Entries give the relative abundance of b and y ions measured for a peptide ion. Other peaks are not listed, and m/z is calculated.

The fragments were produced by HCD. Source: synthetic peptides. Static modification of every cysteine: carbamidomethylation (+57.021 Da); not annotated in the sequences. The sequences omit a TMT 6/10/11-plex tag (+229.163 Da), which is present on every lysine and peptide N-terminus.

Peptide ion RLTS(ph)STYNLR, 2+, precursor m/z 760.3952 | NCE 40
175.119 ... 1.000 <y1>
288.203 ... 0.160 <y2>
386.271 ... 0.410 <b1>
402.246 ... 0.090 <y3>
499.355 ... 0.050 <b2>
565.309 ... 0.070 <y4>
600.403 ... 0.030 <b3>
666.357 ... 0.080 <y5>
753.389 ... 0.150 <y6>

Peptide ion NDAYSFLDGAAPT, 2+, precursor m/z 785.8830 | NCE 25
217.118 ... 1.000 <y2>
288.155 ... 0.130 <y3>
459.240 ... 0.030 <b2>
530.277 ... 0.030 <b3>
693.341 ... 0.110 <b4>
780.373 ... 0.080 <b5>
927.441 ... 0.140 <b6>
1040.525 ... 0.070 <b7>
1155.552 ... 0.080 <b8>
1212.573 ... 0.040 <b9>
1283.611 ... 0.200 <b10>
1354.648 ... 0.500 <b11>

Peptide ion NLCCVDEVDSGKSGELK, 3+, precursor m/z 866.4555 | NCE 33
344.213 ... 0.877 <b1>
376.276 ... 1.000 <y1>
457.297 ... 0.411 <b2>
489.360 ... 0.384 <y2>
560.361 ... 0.096 <y6^2>
588.871 ... 0.137 <y7^2>
617.328 ... 0.397 <b3>
618.402 ... 0.068 <y3>
632.387 ... 0.863 <y8^2>
675.424 ... 0.205 <y4>
689.901 ... 0.110 <y9^2>
739.435 ... 0.123 <y10^2>
762.456 ... 0.384 <y5>
777.359 ... 0.274 <b4>
803.956 ... 0.260 <y11^2>
861.470 ... 0.164 <y12^2>
876.427 ... 0.192 <b5>
911.004 ... 0.041 <y13^2>
918.455 ... 0.082 <b12^2>
961.971 ... 0.041 <b13^2>
990.482 ... 0.082 <b14^2>
991.019 ... 0.082 <y14^2>
991.454 ... 0.616 <b6>
1055.003 ... 0.137 <b15^2>
1071.035 ... 0.096 <y15^2>
1111.545 ... 0.068 <b16^2>
1120.496 ... 0.384 <b7>
1127.577 ... 0.110 <y16^2>
1219.565 ... 0.164 <b8>
1263.767 ... 0.123 <y8>
1334.592 ... 0.370 <b9>
1378.794 ... 0.137 <y9>
1721.932 ... 0.041 <y12>

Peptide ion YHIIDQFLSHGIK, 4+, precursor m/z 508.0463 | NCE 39
265.650 ... 0.200 <b2^2>
322.192 ... 0.090 <b3^2>
342.224 ... 0.190 <y4^2>
376.276 ... 0.320 <y1>
378.734 ... 0.040 <b4^2>
385.740 ... 0.080 <y5^2>
393.234 ... 0.280 <b1>
436.247 ... 0.130 <b5^2>
442.282 ... 0.040 <y6^2>
489.360 ... 0.140 <y2>
500.277 ... 0.180 <b6^2>
515.816 ... 0.050 <y7^2>
530.292 ... 1.000 <b2>
546.381 ... 0.590 <y3>
573.811 ... 0.050 <b7^2>
579.845 ... 0.020 <y8^2>
637.359 ... 0.110 <y9^2>
643.377 ... 0.190 <b3>
683.440 ... 0.160 <y4>
693.901 ... 0.060 <y10^2>
756.461 ... 0.020 <b4>
770.472 ... 0.180 <y5>
871.488 ... 0.050 <b5>
883.556 ... 0.050 <y6>
999.546 ... 0.020 <b6>
1030.625 ... 0.010 <y7>

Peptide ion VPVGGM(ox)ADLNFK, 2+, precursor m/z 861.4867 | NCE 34
329.239 ... 1.000 <b1>
376.276 ... 0.310 <y1>
426.291 ... 0.060 <b2>
523.344 ... 0.310 <y2>
525.360 ... 0.090 <b3>
582.381 ... 0.040 <b4>
637.387 ... 0.290 <y3>
639.403 ... 0.050 <b5>
697.371 ... 0.030 <y11^2>
750.471 ... 0.420 <y4>
865.498 ... 0.150 <y5>
936.535 ... 0.150 <y6>
972.502 ... 0.030 <b8>
1197.614 ... 0.030 <y9>
1199.629 ... 0.010 <b10>
1393.735 ... 0.050 <y11>

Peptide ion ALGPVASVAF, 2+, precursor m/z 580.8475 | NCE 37
166.086 ... 0.290 <y1>
237.123 ... 0.158 <y2>
301.207 ... 0.092 <b1>
414.291 ... 0.158 <b2>
471.313 ... 1.000 <b3>
568.366 ... 0.039 <b4>
667.434 ... 0.737 <b5>
738.471 ... 0.513 <b6>
825.503 ... 0.750 <b7>
924.572 ... 0.066 <b8>
995.609 ... 0.013 <b9>

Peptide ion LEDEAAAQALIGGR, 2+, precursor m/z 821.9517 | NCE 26
343.254 ... 0.500 <b1>
472.297 ... 0.250 <b2>
587.324 ... 1.000 <b3>
716.366 ... 0.250 <b4>
1056.580 ... 0.500 <y11>

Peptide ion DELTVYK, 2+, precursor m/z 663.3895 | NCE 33
345.197 ... 0.780 <b1>
376.276 ... 0.620 <y1>
474.240 ... 0.830 <b2>
539.339 ... 1.000 <y2>
587.324 ... 0.510 <b3>
638.407 ... 0.420 <y3>
688.371 ... 0.670 <b4>
739.455 ... 0.700 <y4>
787.440 ... 0.600 <b5>
852.539 ... 0.680 <y5>
950.503 ... 0.310 <b6>
981.582 ... 0.340 <y6>

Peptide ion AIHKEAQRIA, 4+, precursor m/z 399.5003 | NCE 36
276.179 ... 0.260 <b3^2>
301.207 ... 0.580 <b1>
303.541 ... 0.150 <b4^3>
346.555 ... 0.120 <b5^3>
359.240 ... 0.060 <y3>
370.234 ... 0.040 <b6^3>
394.570 ... 0.040 <y8^3>
412.920 ... 0.030 <b7^3>
414.291 ... 1.000 <b2>
454.808 ... 0.030 <b4^2>
464.954 ... 0.030 <b8^3>
487.299 ... 0.270 <y4>
519.329 ... 0.030 <b5^2>
522.822 ... 0.470 <y7^2>
551.350 ... 0.030 <b3>
554.848 ... 0.040 <b6^2>
558.336 ... 0.210 <y5>
591.351 ... 0.070 <y8^2>
618.877 ... 0.030 <b7^2>
687.378 ... 0.290 <y6>

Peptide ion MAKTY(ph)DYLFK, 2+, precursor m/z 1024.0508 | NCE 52
361.211 ... 1.000 <b1>
376.276 ... 0.380 <y1>
432.248 ... 0.450 <b2>
523.344 ... 0.250 <y2>
624.809 ... 0.030 <b6^2>
636.428 ... 0.050 <y3>
789.506 ... 0.120 <b3>
799.492 ... 0.030 <y4>
808.430 ... 0.080 <y8^2>
890.553 ... 0.040 <b4>